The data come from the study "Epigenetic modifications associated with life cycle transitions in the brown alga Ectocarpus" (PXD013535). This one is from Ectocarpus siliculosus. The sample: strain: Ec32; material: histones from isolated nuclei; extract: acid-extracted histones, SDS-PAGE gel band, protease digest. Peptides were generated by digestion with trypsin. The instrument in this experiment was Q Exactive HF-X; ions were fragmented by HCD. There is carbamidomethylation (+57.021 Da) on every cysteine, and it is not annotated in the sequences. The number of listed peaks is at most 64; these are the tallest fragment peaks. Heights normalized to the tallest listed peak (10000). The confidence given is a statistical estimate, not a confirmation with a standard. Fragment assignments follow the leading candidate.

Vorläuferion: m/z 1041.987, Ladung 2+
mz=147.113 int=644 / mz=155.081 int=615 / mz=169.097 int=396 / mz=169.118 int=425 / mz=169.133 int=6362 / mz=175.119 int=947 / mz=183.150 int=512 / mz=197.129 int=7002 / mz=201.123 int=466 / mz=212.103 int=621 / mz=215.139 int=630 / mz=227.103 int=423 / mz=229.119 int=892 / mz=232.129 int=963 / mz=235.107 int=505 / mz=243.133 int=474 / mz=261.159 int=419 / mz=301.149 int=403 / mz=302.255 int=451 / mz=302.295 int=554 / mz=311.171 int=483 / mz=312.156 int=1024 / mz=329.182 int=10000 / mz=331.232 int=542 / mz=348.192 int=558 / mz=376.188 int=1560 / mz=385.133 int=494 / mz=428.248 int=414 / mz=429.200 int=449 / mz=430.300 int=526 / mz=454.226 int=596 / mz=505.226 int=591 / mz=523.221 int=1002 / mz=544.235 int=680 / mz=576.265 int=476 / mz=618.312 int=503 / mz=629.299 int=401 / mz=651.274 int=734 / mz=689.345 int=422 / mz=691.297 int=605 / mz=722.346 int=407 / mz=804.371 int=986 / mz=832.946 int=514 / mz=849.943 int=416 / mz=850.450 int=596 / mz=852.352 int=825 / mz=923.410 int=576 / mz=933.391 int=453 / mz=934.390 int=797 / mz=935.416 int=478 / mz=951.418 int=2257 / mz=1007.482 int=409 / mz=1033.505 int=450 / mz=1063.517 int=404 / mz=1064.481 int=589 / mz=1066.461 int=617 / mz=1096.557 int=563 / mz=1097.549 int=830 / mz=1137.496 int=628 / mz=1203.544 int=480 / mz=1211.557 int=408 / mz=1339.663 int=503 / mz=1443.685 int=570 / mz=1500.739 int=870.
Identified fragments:
201.123: a2
229.119: b2
232.129: y2
301.149: internal SNV
311.171: y3-H2O
312.156: y3-NH3
329.182: y3
348.192: a3
376.188: b3
428.248: y4
505.226: internal DFLE
523.221: internal DPYF
618.312: b5
651.274: internal PYFDQ
689.345: b6
804.371: b7
1064.481: b9
1211.557: b10
Candidates:
* LDFLEADPYFDQSNVPVN, 0.99
Chemical formula: C95H135N21O32
Theoretical neutral mass: 2081.9582 Da
Bonds covered: 10 of 17
Protein match: ferredoxin--NADP(+) reductase (Esi_0112_0005, D8LCX8)
Taxon: Ectocarpus siliculosus
Measured neutral mass: 2081.959 Da
Specificity: one end was not made by the enzyme
Order not fixed by the main ion series: L1-D2, L4-E5, P8-Y9, D11-N14, V17-N18